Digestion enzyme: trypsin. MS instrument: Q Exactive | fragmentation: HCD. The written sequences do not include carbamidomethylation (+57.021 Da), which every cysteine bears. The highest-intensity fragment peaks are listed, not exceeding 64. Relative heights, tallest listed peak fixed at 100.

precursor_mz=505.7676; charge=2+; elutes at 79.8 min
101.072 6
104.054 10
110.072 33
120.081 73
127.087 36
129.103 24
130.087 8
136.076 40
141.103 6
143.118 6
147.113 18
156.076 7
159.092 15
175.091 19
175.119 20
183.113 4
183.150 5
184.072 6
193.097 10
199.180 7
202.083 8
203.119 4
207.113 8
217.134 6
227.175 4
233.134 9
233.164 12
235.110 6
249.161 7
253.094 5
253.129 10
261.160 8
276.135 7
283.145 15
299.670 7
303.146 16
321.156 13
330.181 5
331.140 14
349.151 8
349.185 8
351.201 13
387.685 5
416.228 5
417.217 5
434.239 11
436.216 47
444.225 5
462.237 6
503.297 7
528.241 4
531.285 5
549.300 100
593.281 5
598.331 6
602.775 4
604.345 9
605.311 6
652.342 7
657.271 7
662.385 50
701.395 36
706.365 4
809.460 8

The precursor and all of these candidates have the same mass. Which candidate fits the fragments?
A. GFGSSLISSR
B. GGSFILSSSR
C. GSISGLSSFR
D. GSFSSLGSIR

Option B, GGSFILSSSR.

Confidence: firm
Fragment ions:
120.081  imm(F)
175.119  y(1)
184.072  b(3)-H2O
199.180  IL-CO internal
202.083  b(3)
207.113  SF-CO internal
227.175  IL internal
233.164  FI-CO internal
235.110  SF internal
261.160  FI internal
321.156  a(4)
331.140  b(4)-H2O
349.151  b(4)
349.185  y(3)
434.239  a(5)
436.216  y(4)
444.225  b(5)-H2O
462.237  b(5)
531.285  y(5)-H2O
549.300  y(5)
662.385  y(6)
809.460  y(7)